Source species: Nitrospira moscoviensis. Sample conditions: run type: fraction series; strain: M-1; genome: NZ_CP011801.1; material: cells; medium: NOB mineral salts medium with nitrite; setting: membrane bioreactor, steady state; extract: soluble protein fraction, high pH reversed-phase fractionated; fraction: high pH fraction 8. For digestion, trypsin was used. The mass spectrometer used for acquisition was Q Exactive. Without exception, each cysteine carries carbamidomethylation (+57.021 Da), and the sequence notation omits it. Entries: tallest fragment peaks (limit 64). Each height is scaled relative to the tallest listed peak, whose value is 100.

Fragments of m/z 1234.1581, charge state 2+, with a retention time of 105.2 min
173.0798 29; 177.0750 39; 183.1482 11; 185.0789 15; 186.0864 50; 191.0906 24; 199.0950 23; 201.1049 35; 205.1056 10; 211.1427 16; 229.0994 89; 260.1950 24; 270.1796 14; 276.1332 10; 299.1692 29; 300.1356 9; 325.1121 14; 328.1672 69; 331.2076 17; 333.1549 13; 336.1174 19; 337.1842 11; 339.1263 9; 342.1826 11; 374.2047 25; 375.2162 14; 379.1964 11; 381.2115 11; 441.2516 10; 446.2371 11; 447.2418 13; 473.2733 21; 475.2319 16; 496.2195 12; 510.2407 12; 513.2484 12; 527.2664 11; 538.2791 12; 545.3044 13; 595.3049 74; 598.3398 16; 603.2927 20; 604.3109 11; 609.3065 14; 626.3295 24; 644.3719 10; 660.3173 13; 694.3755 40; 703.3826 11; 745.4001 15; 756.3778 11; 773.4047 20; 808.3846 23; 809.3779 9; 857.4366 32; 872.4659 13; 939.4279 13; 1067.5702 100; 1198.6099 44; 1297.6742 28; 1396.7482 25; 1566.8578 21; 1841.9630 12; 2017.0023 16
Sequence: ANLPMVFQGLVVMPLYVGYDLK, very strong
Modified residues: none
Theoretical neutral mass: 2466.3055 Da
Error: -1.6 ppm
Explained intensity: 72%
Bonds covered: 15 of 21
From protein: Proteasome subunit beta (prcB, A0A0K2GG69)
Residues: 143-164
Organism: Nitrospira moscoviensis
Observed mass: 2466.302 Da
Order not shown by the fragments: A1-N2, P4-M5, G9-L10, P14-L15, Y19-D20, L21-K22
Peak annotations:
173.0798 29 ?; 177.0750 39 ?; 183.1482 11 internal LP-CO; 185.0789 15 ?; 186.0864 50 b2; 191.0906 24 ?; 199.0950 23 ?; 201.1049 35 internal PM-CO; 205.1056 10 ?; 211.1427 16 internal LP; 229.0994 89 internal PM; 260.1950 24 y2; 270.1796 14 internal GLV; 276.1332 10 internal FQ; 299.1692 29 b3; 300.1356 9 ?; 325.1121 14 ?; 328.1672 69 internal PMV; 331.2076 17 ?; 333.1549 13 internal FQG; 336.1174 19 internal GYD; 337.1842 11 ?; 339.1263 9 ?; 342.1826 11 internal LPM; 374.2047 25 internal PLY; 375.2162 14 ?; 379.1964 11 b4-NH3; 381.2115 11 ?; 441.2516 10 internal LPMV; 446.2371 11 internal FQGL; 447.2418 13 ?; 473.2733 21 internal PLYV; 475.2319 16 internal PMVF; 496.2195 12 ?; 510.2407 12 b5-NH3; 513.2484 12 ?; 527.2664 11 b5; 538.2791 12 y4; 545.3044 13 ?; 595.3049 74 y5; 598.3398 16 ?; 603.2927 20 internal PMVFQ; 604.3109 11 ?; 609.3065 14 b6-NH3; 626.3295 24 b6; 644.3719 10 ?; 660.3173 13 internal PMVFQG; 694.3755 40 y6; 703.3826 11 ?; 745.4001 15 a7; 756.3778 11 b7-NH3; 773.4047 20 b7; 808.3846 23 ?; 809.3779 9 ?; 857.4366 32 y7; 872.4659 13 ?; 939.4279 13 ?; 1067.5702 100 y9; 1198.6099 44 y10; 1297.6742 28 y11; 1396.7482 25 y12; 1566.8578 21 y14; 1841.9630 12 y16; 2017.0023 16 ?